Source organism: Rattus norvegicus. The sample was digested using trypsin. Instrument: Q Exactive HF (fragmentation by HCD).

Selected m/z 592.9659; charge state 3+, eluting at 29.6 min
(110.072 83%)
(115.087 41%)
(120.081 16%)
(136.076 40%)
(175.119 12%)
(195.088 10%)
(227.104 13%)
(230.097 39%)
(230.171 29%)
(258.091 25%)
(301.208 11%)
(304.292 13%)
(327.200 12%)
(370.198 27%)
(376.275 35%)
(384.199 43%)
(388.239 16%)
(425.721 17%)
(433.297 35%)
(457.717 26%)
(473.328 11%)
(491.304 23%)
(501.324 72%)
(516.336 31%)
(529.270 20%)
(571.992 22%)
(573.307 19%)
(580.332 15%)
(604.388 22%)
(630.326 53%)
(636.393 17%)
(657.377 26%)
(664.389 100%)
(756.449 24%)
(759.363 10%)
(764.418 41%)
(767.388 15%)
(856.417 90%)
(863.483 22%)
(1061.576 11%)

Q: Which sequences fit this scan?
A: [+229.1629]-ASLYPC[+57.0215]PETPQER (near certain)

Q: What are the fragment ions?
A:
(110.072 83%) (?)
(115.087 41%) (?)
(120.081 16%) (?)
(136.076 40%) (immonium Y)
(175.119 12%) (y1)
(195.088 10%) (?)
(227.104 13%) (?)
(230.097 39%) (?)
(230.171 29%) (tag ion)
(258.091 25%) (?)
(301.208 11%) (b1)
(304.292 13%) (?)
(327.200 12%) (?)
(370.198 27%) (?)
(376.275 35%) (?)
(384.199 43%) (?)
(388.239 16%) (b2)
(425.721 17%) (?)
(433.297 35%) (?)
(457.717 26%) (?)
(473.328 11%) (a3)
(491.304 23%) (?)
(501.324 72%) (b3)
(516.336 31%) (?)
(529.270 20%) (y4)
(571.992 22%) (?)
(573.307 19%) (?)
(580.332 15%) (?)
(604.388 22%) (?)
(630.326 53%) (y5)
(636.393 17%) (a4)
(657.377 26%) (?)
(664.389 100%) (b4)
(756.449 24%) (?)
(759.363 10%) (y6)
(764.418 41%) (?)
(767.388 15%) (?)
(856.417 90%) (y7)
(863.483 22%) (?)
(1061.576 11%) (?)

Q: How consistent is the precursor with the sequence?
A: The calculated value is m/z 592.9645, and the resulting error is +2.4 ppm.

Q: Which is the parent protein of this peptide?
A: V-type proton ATPase 116 kDa subunit a 1 (Atp6v0a1, P25286), residues 242 to 254.

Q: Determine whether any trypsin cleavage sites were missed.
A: None present.